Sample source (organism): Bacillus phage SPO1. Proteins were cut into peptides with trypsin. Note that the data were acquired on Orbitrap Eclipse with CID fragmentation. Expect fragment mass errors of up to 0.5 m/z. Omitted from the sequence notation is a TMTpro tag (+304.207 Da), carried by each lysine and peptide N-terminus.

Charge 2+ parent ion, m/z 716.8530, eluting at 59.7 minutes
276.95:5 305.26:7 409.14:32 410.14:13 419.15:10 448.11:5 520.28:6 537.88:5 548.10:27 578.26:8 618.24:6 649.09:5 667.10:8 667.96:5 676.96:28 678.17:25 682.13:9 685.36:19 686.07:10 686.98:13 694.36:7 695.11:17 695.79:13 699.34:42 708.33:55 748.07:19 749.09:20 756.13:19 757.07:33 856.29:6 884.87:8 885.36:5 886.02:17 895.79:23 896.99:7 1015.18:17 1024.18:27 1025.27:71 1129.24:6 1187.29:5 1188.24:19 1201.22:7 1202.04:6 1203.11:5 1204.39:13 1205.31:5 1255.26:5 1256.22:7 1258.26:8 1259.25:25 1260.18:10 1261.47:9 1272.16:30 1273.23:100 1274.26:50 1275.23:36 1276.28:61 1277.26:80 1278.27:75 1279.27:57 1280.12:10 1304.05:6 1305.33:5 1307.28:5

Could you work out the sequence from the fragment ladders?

Given a precursor m/z of 716.8530 and a charge of 2+, the neutral mass equals 1431.691 Da.

y ladder, starting at 19.018 for water plus a proton, read from the C-terminus:
y? 409.14: +390.12 = an unassigned stretch
y? 537.88: +128.74 = E
y? 685.36: +147.48 = F
y? 756.13: +70.77 = A
y? 885.36: +129.23 = E
Remaining mass between the last y ion and MH+: 547.34 = a gap consistent with D + Q, or E + N, or G + W, or R + S, after taking off the terminal +304.21

Starting from a proton (1.007), the b series reads from the N-terminus:
b1 419.15: +418.14 = N with the terminal +304.21
b2 548.10: +128.95 = E
b3 676.96: +128.86 = E
b4 748.07: +71.11 = A
b6 1024.18: +276.11 = a gap consistent with E + F, or E + M(+15.99), or L/I + Y
b7 1187.29: +163.11 = Y
b8 1258.26: +70.97 = A
Between the last b ion and the whole peptide (MH+ - H2O): 156.43 = R

The peptide comes out as NEEAFEYAR, calculated mass 1431.695 Da.

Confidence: 99%
Peak annotations: 409.14 y3, 419.15 b1, 537.88 y4, 548.10 b2, 649.09 a3, 667.10 y5-H2O, 676.96 b3, 685.36 y5, 748.07 b4, 756.13 y6, 885.36 y7, 1024.18 b6, 1187.29 b7, 1258.26 b8